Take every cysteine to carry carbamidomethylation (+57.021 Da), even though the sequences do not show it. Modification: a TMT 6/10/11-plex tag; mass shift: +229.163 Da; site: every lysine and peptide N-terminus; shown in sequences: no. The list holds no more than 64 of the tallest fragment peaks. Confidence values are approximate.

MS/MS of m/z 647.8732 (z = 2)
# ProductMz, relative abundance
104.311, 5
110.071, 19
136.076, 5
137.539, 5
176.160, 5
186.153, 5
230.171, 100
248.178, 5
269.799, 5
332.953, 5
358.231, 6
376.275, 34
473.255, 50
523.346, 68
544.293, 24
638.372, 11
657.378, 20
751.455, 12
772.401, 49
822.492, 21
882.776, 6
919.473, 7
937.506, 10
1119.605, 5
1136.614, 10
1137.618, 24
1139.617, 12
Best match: QDALDFK (confidence 0.99)
Modifications: only the fixed ones; Chemical formula: C53[13C]8H97N11[15N]2O17; Calculated mass: 1293.7334 Da; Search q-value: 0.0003; Protein: Cyclin-dependent kinase 12 (CDK12, Q9NYV4); Residues: 797-803; Neutral mass: 1293.732 Da
Peak assignments:
m/z 230.171: cleaved tag
m/z 358.231: b1
m/z 376.275: y1
m/z 473.255: b2
m/z 523.346: y2
m/z 544.293: b3
m/z 638.372: y3
m/z 657.378: b4
m/z 751.455: y4
m/z 772.401: b5
m/z 822.492: y5
m/z 919.473: b6

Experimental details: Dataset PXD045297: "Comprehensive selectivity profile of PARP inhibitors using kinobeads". The sample was prepared from Homo sapiens. Conditions of this sample: material: lysate mix of HEK293, K-562, HepG2 cells and placenta; method: kinobeads pull-down, TMT labelled. Peptides were produced with trypsin as the protease.